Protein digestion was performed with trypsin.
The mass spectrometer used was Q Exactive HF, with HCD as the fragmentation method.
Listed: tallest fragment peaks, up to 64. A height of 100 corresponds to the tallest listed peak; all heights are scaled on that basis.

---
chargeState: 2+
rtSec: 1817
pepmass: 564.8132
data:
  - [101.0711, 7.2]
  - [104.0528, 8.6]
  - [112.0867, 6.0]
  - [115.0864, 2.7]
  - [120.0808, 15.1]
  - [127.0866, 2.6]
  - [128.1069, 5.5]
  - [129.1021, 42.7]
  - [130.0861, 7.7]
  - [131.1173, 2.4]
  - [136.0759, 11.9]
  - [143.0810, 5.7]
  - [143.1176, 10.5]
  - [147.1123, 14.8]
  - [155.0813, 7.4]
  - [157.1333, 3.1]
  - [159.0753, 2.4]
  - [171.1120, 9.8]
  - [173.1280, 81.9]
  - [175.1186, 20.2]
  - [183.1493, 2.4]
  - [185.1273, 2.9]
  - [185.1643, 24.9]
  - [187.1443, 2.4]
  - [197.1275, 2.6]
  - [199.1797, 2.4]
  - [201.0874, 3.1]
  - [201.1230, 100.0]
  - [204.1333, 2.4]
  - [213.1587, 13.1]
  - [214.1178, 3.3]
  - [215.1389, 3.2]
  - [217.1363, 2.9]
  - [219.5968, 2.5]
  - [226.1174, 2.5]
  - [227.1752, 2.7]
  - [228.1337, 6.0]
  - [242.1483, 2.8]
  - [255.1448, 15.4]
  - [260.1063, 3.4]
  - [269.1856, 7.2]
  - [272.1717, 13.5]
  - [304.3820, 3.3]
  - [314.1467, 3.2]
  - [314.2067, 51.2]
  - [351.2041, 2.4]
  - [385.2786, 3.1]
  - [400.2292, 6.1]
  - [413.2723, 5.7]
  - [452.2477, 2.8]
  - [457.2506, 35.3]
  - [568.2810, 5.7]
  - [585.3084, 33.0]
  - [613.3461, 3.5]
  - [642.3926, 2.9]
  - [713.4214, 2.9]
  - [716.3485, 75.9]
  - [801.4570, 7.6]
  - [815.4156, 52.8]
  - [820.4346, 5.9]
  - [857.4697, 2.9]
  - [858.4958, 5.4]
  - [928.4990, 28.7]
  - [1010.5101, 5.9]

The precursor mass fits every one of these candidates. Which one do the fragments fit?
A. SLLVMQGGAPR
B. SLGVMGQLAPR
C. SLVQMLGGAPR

The answer is SLLVMQGGAPR, option A. b and y ion matches: 11 for A, 5 for B and 7 for C.

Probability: 99%
Peak identities:
m/z 101.0711: immonium Q
m/z 104.0528: immonium M
m/z 112.0867: immonium R-NH3
m/z 173.1280: a2
m/z 175.1186: y1
m/z 185.1643: int LV-CO
m/z 199.1797: int LL-CO
m/z 201.1230: b2
m/z 213.1587: int LV
m/z 226.1174: int GAP
m/z 227.1752: int LL
m/z 255.1448: y2-NH3
m/z 260.1063: int MQ
m/z 272.1717: y2
m/z 314.1467: int QGGA
m/z 314.2067: b3
m/z 385.2786: a4
m/z 400.2292: y4
m/z 413.2723: b4
m/z 457.2506: y5
m/z 568.2810: y6-NH3
m/z 585.3084: y6
m/z 716.3485: y7
m/z 815.4156: y8
m/z 928.4990: y9